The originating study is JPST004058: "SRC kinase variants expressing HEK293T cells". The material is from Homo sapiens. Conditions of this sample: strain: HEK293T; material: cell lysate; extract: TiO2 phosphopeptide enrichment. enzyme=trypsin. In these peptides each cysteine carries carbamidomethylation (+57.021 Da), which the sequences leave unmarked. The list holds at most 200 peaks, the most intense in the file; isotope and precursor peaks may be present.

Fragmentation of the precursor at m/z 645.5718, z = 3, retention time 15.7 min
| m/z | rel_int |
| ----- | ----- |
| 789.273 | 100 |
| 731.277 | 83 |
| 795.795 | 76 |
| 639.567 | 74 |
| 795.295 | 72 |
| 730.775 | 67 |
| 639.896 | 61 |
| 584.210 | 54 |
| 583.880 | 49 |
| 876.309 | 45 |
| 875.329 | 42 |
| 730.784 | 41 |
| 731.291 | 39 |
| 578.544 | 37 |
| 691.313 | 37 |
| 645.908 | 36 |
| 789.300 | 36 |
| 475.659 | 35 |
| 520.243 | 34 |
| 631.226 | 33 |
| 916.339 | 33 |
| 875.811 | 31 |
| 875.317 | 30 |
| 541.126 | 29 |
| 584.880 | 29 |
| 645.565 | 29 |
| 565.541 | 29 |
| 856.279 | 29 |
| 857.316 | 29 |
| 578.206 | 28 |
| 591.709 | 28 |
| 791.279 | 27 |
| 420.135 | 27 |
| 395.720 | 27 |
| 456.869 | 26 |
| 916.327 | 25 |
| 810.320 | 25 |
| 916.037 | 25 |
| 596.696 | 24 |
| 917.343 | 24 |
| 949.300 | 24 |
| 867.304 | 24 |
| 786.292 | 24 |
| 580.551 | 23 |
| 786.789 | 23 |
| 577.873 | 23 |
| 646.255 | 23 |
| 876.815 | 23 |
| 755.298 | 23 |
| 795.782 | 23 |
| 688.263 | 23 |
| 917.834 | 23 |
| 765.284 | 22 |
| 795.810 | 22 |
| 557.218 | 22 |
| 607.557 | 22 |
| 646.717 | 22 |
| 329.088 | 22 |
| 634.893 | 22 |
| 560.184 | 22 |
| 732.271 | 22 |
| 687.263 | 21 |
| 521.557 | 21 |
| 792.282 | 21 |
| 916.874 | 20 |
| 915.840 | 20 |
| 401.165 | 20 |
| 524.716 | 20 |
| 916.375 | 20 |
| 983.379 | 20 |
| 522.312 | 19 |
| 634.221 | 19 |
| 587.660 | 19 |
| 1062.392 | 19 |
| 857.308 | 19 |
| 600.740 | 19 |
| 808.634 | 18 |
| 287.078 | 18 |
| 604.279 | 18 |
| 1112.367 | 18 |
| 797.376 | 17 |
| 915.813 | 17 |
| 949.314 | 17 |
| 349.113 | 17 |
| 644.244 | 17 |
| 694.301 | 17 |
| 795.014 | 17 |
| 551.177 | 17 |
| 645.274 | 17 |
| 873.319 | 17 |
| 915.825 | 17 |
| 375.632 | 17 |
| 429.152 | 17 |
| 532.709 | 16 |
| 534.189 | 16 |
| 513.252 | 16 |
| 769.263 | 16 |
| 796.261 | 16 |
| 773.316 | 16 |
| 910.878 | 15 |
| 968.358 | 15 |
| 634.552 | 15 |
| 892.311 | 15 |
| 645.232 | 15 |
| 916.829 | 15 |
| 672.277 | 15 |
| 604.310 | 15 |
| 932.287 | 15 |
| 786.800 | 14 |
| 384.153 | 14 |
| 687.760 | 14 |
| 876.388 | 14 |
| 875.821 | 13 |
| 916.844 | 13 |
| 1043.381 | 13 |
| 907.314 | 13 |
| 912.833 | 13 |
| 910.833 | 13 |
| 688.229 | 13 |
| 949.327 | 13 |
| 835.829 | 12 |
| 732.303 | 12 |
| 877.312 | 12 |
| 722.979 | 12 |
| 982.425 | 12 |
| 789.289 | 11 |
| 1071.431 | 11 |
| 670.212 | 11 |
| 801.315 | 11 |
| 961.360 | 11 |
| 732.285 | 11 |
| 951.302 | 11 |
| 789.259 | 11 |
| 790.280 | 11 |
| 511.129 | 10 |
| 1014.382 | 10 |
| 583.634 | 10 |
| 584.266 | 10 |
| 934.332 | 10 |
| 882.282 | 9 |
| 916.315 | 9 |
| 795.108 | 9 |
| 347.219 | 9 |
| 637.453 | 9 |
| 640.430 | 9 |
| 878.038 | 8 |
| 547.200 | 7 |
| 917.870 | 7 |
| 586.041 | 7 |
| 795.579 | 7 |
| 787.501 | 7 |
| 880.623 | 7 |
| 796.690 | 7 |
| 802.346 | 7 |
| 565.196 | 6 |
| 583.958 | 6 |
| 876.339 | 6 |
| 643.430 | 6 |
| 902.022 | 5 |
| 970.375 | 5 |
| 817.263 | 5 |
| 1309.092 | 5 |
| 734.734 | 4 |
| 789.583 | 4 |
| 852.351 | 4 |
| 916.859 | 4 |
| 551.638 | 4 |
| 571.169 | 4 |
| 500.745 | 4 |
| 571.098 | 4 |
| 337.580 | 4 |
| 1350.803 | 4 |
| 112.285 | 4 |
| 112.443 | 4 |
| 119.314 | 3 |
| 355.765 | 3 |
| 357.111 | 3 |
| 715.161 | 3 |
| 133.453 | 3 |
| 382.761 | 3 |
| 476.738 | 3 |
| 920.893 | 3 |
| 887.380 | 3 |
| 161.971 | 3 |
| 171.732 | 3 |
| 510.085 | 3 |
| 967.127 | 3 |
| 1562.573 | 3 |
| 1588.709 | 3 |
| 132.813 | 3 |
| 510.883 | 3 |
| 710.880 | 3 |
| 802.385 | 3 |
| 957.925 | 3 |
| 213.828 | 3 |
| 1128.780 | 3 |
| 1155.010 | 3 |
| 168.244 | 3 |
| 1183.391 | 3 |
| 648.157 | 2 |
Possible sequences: {"NACESSSHICPY[Phospho]CNR": 0.99}
Modified residues: phosphorylation on Y12
Chemical formula: C72H112N25O30PS3
Monoisotopic mass: 1933.6907 Da
Precursor mass error: +1.5 ppm
Matched intensity: 32%
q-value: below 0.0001
Species: Homo sapiens
Order not shown by the fragments: S6-H8, P11-R15
Annotated peaks: y5+ = 789.273; y6+ = 949.300; y7+ = 1062.392; y10++ = 687.263; y11++ = 730.775; y12++ = 795.295; y13++ = 875.317; y13+++ = 583.880; y14++ = 910.833; y14+++ = 607.557; b8+ = 873.319; y6-NH3+ = 932.287; y8-NH3++ = 591.709; y12-H2O++ = 786.292; b3-NH3+ = 329.088; b6-H2O+ = 631.226; b8-NH3+ = 856.279; b10-NH3++ = 565.196; p-H2O+++ = 639.567; y13+++ isotope = 584.210; p-H2O+++ isotope = 639.896; y10++ isotope = 687.760; y10++ 2nd isotope = 688.263; y11++ isotope = 731.277; y12-H2O++ isotope = 786.789; y12-H2O++ isotope = 786.800; y12++ isotope = 795.795; y13++ isotope = 875.811; y13++ isotope = 875.821; y13++ 2nd isotope = 876.309; y13++ 3rd isotope = 876.815